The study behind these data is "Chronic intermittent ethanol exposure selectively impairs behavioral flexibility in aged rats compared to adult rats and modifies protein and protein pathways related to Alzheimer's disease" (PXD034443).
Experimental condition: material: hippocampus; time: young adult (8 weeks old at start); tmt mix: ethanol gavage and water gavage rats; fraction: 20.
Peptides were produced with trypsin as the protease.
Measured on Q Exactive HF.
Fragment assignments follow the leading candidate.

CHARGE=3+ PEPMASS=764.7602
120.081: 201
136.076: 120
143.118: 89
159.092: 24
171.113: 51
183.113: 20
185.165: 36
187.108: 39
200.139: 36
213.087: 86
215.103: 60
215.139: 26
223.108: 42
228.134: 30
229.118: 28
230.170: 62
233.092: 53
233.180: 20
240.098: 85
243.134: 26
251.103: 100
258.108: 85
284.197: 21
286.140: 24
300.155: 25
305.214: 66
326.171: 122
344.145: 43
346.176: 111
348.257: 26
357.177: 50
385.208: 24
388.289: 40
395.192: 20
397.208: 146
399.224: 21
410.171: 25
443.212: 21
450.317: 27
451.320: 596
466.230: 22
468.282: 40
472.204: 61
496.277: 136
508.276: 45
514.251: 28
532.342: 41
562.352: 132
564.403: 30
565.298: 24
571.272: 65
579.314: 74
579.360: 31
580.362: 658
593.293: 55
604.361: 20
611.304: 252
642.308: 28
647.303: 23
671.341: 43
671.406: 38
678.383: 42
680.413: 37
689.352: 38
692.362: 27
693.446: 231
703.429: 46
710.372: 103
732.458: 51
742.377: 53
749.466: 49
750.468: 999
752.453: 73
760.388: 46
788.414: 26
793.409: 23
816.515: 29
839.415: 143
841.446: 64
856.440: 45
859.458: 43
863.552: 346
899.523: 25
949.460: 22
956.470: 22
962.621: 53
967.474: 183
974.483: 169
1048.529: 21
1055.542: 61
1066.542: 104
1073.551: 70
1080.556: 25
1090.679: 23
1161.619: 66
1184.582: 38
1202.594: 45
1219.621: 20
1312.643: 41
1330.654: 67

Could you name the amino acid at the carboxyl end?
Lysine, K.

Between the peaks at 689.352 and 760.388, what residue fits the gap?
Subtraction gives 71.036, which matches the residue mass of alanine (A) (71.037).

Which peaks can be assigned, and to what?
451.320  y1
580.362  y2
693.446  y3
750.468  y4
863.552  y5
962.621  y6
1090.679  y7
251.103  b2
689.352  b6
760.388  b7
859.458  b8
974.483  b9
1073.551  b10
1202.594  b11
1330.654  b12
562.352  y2-H2O
732.458  y4-H2O
233.092  b2-H2O
346.176  b3-H2O
671.341  b6-H2O
742.377  b7-H2O
841.446  b8-H2O
956.470  b9-H2O
1055.542  b10-H2O
1184.582  b11-H2O
1312.643  b12-H2O
223.108  a2
143.118  internal AV-CO
171.113  internal AV
187.108  internal VD-CO
200.139  internal QV-CO
213.087  internal PD
215.103  internal VD
215.139  internal LE-CO
228.134  internal QV
229.118  internal DL
240.098  internal EQ-H2O
243.134  internal LE
258.108  internal EQ
284.197  internal LAV
286.140  internal AVD
300.155  internal DLA
326.171  internal IPD
344.145  internal DVE
357.177  internal VEQ
385.208  internal AVDV
397.208  internal PDLA
399.224  internal DLAV
443.212  internal VDVE
472.204  internal DVEQ
496.277  internal PDLAV
611.304  internal PDLAVD
136.076  immonium Y
305.214  intact tag

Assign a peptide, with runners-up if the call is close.
YSIPDLAVDVEQVIGLEK[TMTpro]
Assignment confidence: 99%

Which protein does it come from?
Rap guanine nucleotide exchange factor 2 (Rapgef2, F1M386), residues 500 to 517.

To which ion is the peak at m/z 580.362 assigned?
Assignment for m/z 580.362: y2, i.e. the last 2 residues (EK), charge 1+.

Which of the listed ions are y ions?
y1, y2, y3, y4, y5, y6 and y7.